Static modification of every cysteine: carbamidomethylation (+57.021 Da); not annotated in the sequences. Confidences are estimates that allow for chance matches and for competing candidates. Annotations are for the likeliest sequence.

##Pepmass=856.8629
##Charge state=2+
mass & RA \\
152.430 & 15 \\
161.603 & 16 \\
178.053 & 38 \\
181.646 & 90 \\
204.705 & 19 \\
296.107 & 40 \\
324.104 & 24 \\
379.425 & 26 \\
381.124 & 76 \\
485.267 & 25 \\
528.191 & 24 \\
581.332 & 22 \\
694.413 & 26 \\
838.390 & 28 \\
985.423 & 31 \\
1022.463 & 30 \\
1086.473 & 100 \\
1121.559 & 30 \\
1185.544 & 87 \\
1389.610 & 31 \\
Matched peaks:
y8: 838.390
y9 +M(ox): 985.423
y10 +T: 1086.473
y11 +V: 1185.544
y13 +GF: 1389.610
b2 +CY: 324.104
b3 +G: 381.124
b4 +F: 528.191
a2: 296.107
First choice: CYGFVTM(ox)STSDEATK (prob. 0.90)
Mods: oxidation on M7; Molecular formula: C71H109N17O28S2; Backbone bonds with an ion: 6 of 14; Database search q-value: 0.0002; Protein's organism: Homo sapiens; Order not fixed by the main ion series: C1-Y2, S8-K15

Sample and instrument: Taxonomy: Homo sapiens. Sample conditions: strain: HTR-8/SVneo; material: cell lysate; treatment: anti-HA immunoprecipitation; extract: anti-HA immunoprecipitate, in-gel tryptic digest. The peptides result from digestion with trypsin. Data acquired on Orbitrap Eclipse. Fragments with a clear isotope pattern were recalculated as singly charged ions.